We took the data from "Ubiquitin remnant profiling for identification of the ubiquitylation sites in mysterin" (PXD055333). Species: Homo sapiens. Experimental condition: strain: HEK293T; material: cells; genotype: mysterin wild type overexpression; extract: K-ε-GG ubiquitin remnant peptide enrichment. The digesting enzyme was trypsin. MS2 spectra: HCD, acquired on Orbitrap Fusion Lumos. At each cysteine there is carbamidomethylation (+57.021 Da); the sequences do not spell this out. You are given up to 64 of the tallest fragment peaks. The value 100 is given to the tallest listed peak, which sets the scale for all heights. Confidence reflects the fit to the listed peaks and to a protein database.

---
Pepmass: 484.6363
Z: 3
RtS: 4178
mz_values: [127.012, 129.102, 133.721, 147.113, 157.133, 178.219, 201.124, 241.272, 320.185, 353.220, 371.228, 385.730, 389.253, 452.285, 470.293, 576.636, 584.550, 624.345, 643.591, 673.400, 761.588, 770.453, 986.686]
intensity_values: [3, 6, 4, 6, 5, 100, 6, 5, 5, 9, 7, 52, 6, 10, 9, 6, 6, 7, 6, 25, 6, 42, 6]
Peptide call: LGLSLVVPGGGIK[GG]K
Estimated probability: 0.90
Monoisotopic mass: 1450.8871 Da | Backbone bonds with an ion: 5 of 13 | Protein: Gamma-soluble NSF attachment protein (NAPG, Q99747) | Residues: 269-282
Ions assigned: 147.11 = y1 +K; 389.25 = y2 +K[GG]; 673.40 = y6; 770.45 = y7 +P; 385.73 = y7 2+; 371.23 = b4; 129.10 = y1-H2O; 353.22 = b4-H2O; 201.12 = internal LS; 624.35 = internal PGGGIK[GG]